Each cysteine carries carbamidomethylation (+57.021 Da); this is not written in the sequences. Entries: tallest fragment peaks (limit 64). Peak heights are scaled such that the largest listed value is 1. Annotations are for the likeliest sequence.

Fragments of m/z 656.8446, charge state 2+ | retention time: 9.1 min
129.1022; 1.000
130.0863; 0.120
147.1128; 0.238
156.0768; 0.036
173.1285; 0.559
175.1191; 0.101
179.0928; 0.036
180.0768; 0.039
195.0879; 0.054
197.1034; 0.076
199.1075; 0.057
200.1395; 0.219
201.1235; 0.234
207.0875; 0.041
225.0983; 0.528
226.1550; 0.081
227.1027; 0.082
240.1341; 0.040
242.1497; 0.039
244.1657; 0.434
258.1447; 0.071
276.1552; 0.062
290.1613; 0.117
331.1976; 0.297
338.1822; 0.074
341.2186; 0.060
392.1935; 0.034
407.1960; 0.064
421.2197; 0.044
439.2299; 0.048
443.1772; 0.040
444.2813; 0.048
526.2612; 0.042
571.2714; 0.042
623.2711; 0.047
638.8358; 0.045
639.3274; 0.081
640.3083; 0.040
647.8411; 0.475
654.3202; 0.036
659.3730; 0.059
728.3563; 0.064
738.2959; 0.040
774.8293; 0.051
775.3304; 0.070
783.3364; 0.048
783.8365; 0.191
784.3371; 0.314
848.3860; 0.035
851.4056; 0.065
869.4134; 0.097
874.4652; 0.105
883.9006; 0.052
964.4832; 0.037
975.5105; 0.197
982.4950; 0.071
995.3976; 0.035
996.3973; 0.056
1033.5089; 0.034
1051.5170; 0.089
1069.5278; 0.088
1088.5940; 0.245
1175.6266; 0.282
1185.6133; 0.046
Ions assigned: 147.1128 y1 | 244.1657 y2 | 331.1976 y3 | 444.2813 y4 | 659.3730 y6 | 874.4652 y8 | 975.5105 y9 | 1088.5940 y10 | 1175.6266 y11 | 225.0983 b2 | 338.1822 b3 | 439.2299 b4 | 526.2612 b5 | 654.3202 b6 | 869.4134 b8 | 982.4950 b9 | 1069.5278 b10 | 129.1022 y1-H2O | 130.0863 y1-NH3 | 226.1550 y2-H2O | 207.0875 b2-H2O | 421.2197 b4-H2O | 851.4056 b8-H2O | 964.4832 b9-H2O | 1051.5170 b10-H2O | 197.1034 a2 | 647.8411 prec-H2O(2+) | 242.1497 internal QI
Likeliest peptide: HSLTSQSQISPK
Match probability: 0.99
Alternative assignments: none
Molecular formula: C55H93N17O20
Backbone bonds with an ion: 10 of 11
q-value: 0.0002
Protein: Caprin-2 (CAPRIN2, Q6IMN6)
Residues: 557-568
Observed mass: 1311.675 Da
Stretches of unproven order: S7-Q8
Another precursor seems to contribute: SLAKPETDKEQDSEMEK, 3+, precursor 655.64. Ions: 201.1235 b2 | 276.1552 y2 | 407.1960 y3 | 623.2711 y5 | 738.2959 y6 | 995.3976 y8

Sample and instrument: Material from Homo sapiens was analysed. Recorded for this sample: material: oocyte (single cell); time: germinal vesicle stage; treatment: none (immature). The peptides result from digestion with trypsin. Note that the data were acquired on Q Exactive HF with HCD fragmentation.